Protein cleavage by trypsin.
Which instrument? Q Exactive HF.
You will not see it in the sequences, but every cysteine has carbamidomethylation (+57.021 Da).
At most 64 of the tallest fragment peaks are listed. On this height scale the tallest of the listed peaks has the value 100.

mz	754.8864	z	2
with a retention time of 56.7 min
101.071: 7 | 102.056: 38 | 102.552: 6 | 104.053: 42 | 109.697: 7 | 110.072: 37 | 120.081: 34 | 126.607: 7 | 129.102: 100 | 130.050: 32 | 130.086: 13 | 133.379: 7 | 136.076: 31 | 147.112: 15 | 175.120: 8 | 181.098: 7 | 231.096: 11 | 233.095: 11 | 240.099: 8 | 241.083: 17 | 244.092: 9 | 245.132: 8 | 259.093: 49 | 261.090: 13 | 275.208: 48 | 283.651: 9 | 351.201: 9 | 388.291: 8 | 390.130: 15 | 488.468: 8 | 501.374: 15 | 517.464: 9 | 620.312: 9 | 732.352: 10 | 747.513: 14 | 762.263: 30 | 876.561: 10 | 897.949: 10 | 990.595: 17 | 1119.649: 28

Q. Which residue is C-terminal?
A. Lysine, symbol K.

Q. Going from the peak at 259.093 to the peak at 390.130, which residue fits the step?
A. A difference of 131.037 is observed; it matches methionine (M), residue mass 131.040.

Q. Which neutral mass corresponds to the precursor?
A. 1507.758 Da, from (m/z − 1.00728) × 2.

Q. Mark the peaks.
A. 147.112 (y1 +K) | 275.208 (y2 +K) | 388.291 (y3 +I) | 501.374 (y4 +L) | 747.513 (y6 +FV) | 876.561 (y7 +E) | 990.595 (y8 +N) | 1119.649 (y9 +E) | 130.050 (b1 +(+27.99)-T) | 259.093 (b2 +E) | 390.130 (b3 +M) | 762.263 (b6 +ENE) | 129.102 (y1-H2O) | 130.086 (y1-NH3) | 241.083 (b2-H2O) | 102.056 (a1) | 231.096 (a2) | 233.095 (internal EM-CO) | 244.092 (internal EN) | 261.090 (internal EM) | 104.053 (imm M) | 120.081 (imm F)

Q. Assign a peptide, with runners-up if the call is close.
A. (+27.99)-TEMENEFVLIKK
Assignment confidence: 85%

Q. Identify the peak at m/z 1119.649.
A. m/z 1119.649: y9, the last 9 residues (ENEFVLIKK), charge 1+.

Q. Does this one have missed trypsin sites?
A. Cleavage was missed after K11, for a total of 1.

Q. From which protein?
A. Keratin, type II cytoskeletal 8 (KRT8, P05787), residues 187 to 198.

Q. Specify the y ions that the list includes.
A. y1, y2, y3, y4, y6, y7, y8 and y9.